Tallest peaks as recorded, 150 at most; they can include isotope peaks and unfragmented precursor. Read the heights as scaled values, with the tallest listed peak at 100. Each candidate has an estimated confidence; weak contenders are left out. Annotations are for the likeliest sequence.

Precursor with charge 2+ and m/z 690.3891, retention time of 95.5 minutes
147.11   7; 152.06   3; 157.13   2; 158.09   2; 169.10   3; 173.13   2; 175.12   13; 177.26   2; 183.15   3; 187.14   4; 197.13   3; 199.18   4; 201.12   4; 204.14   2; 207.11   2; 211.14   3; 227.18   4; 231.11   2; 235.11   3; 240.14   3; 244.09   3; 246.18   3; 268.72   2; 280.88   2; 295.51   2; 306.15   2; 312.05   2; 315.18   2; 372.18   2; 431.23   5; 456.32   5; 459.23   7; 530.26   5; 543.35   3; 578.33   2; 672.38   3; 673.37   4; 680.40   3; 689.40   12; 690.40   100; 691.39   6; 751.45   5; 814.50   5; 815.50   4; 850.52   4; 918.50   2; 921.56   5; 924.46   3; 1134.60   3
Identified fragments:
m/z 147.11: y1
m/z 197.13: a2
m/z 207.11: b2-H2O
m/z 246.18: y2
m/z 431.23: a4
m/z 456.32: y4
m/z 459.23: b4
m/z 530.26: b5
m/z 543.35: y5
m/z 578.33: y11++
m/z 680.40: y6
m/z 751.45: y7
m/z 850.52: y8
m/z 921.56: y9
m/z 924.46: b9
m/z 1134.60: b11
Sequences that fit:
1) [Gln->pyro-Glu]-QIAYAVAHSPLVK - 99%
Mods: cyclisation to pyroglutamate on the N-terminus; Formula: C65H102N16O17; Theoretical neutral mass: 1378.7609 Da; Precursor mass error: +2.0 ppm; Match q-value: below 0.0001; Species: Cupriavidus metallidurans; Order not fixed by the main ion series: Q1-I2, A3-Y4, P10-L11

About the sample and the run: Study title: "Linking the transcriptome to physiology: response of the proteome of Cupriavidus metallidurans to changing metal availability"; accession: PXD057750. The sample material stems from Cupriavidus metallidurans CH34. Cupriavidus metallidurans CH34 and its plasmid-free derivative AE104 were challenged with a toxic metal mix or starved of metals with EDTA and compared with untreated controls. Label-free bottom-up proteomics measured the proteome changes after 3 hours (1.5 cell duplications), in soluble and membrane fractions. Protein digestion was performed with trypsin. Spectra from Orbitrap Exploris 480, fragmentation method HCD.